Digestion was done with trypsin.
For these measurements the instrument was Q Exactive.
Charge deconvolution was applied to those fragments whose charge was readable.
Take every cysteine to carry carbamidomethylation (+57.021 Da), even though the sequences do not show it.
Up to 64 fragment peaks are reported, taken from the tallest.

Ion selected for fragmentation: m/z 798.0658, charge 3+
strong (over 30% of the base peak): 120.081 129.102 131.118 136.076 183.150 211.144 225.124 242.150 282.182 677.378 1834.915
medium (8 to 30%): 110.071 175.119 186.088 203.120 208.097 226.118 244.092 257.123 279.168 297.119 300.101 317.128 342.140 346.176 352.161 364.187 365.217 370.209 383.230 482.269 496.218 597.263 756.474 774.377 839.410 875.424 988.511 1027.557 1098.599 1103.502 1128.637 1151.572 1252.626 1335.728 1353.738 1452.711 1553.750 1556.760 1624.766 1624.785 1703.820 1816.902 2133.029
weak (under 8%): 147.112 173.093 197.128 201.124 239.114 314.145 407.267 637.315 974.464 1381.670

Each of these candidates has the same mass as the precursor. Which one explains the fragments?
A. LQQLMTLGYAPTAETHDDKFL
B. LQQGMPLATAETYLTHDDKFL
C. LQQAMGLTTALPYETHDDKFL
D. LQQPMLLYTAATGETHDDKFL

LQQGMPLATAETYLTHDDKFL, labeled B.

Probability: 99%
Peaks accounted for:
- 1834.92: y16
- 242.15: b2
- 136.08: immonium Y
- 183.15: PL-28 internal
- 120.08: immonium F
- 211.14: PL internal
- 225.12: b2-17
- 282.18: PLA internal
- 317.13: QGM internal
- 1553.75: y13
- 875.42: y7
- 186.09: QG internal
- 1624.79: y14
- 279.17: y2
- 2133.03: y19-18
- 1816.90: y16-18
- 774.38: y6
- 1452.71: y12
- 383.23: PLAT internal
- 496.22: HDDK internal
- 1252.63: y10
- 110.07: immonium H
- 988.51: y8
- 257.12: QQ internal
- 370.21: b3
- 1151.57: y9
- 173.09: AT internal
- 239.11: TH internal
- 314.15: QQG internal
- 407.27: y3
- 1381.67: y11
- 637.32: y5